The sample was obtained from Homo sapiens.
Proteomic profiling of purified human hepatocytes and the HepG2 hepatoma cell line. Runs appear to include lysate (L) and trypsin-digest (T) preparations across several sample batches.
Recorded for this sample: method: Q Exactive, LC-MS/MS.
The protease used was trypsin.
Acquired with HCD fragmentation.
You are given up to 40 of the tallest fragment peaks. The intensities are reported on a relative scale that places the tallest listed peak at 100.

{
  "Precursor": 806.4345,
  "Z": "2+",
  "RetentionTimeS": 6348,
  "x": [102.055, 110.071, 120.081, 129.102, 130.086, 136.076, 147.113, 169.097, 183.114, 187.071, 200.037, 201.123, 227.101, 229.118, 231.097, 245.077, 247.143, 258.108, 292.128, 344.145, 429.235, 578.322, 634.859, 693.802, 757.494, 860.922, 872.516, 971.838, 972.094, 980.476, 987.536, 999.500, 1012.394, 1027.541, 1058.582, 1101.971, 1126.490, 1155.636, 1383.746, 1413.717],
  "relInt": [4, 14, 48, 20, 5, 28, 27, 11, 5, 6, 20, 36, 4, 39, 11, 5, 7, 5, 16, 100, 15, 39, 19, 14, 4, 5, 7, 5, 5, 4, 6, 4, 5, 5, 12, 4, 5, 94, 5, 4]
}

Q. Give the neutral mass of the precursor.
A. The calculation (m/z − 1.00728) × 2 returns 1610.854 Da.

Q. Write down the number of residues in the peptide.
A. 14 residues.

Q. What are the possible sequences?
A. VEDLPADDILRVEK
Confidence: 99%

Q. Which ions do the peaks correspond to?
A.
mz,ion
147.11,y_1
757.49,y_6
872.52,y_7
1058.58,y_9
1155.64,y_10
578.32,y_10^2
634.86,y_11^2
1383.75,y_12
229.12,b_2
344.15,b_3
129.10,y_1-18
130.09,y_1-17
201.12,a_2
169.10,PA internal
187.07,AD internal
245.08,ED internal
102.06,Imm-E

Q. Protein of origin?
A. Dysferlin (DYSF, O75923), residues 572 to 585.

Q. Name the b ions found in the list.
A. b2 and b3.

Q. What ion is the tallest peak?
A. The ion observed at m/z 344.145 is b_3. It represents the first 3 residues (VED), charge 1+.